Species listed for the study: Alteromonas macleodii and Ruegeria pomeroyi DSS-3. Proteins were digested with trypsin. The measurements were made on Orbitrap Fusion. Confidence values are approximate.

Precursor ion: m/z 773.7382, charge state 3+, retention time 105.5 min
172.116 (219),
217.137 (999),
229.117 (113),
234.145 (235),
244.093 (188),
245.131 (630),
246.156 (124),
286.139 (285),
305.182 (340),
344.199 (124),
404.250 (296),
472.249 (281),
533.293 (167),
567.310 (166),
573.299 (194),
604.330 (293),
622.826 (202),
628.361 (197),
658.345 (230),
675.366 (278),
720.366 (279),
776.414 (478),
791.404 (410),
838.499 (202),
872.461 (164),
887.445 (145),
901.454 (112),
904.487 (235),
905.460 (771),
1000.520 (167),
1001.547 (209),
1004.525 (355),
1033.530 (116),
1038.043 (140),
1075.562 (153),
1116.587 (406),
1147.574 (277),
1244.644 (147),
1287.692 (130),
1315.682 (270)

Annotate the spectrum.
234.145 is y2 | 305.182 is y3 | 404.250 is y4 | 533.293 is y5 | 604.330 is y6 | 675.366 is y7 | 776.414 is y8 | 905.460 is y9 | 1004.525 is y10 | 1075.562 is y11 | 1038.043 is y19(2+) | 245.131 is b2 | 344.199 is b3 | 628.361 is b5 | 838.499 is b7 | 1116.587 is b9 | 1244.644 is b10 | 622.826 is b10(2+) | 1315.682 is b11 | 658.345 is b11(2+) | 887.445 is y9-H2O | 217.137 is a2 | 1287.692 is a11 | 229.117 is int VE | 244.093 is int DQ

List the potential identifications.
MLVQRPIYDQAVETAAEVASK - 0.99

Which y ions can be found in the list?
y2, y3, y4, y5, y6, y7, y8, y9, y10, y11 and y19.

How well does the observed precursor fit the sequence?
The error is -0.5 ppm, given a calculated m/z of 773.7386.